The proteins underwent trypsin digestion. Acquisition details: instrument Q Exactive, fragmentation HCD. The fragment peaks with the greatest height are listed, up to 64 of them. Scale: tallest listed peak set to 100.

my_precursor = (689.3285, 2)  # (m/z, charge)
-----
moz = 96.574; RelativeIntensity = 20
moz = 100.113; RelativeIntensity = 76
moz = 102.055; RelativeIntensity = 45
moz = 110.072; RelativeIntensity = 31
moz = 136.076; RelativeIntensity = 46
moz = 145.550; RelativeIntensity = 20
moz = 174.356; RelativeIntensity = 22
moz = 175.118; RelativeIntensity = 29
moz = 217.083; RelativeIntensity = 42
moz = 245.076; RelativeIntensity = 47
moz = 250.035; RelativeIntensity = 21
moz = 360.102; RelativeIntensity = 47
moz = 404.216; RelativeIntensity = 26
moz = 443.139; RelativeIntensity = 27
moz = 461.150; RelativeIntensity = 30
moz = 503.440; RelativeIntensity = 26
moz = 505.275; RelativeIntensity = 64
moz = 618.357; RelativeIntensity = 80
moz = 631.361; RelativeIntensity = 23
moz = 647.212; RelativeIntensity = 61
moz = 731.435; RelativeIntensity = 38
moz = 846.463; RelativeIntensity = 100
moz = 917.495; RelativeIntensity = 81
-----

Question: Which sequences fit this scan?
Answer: DEDTADILTAASR
P(correct): 99%

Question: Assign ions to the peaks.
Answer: 846.463 = y8; 917.495 = y9; 618.357 = y6; 505.275 = y5; 647.212 = b6; 245.076 = b2; 360.102 = b3; 102.055 = immonium E; 217.083 = a2; 731.435 = y7; 461.150 = b4; 175.118 = y1; 443.139 = b4-H2O

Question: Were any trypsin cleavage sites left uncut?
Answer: None were missed.

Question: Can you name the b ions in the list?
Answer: b2, b3, b4 and b6.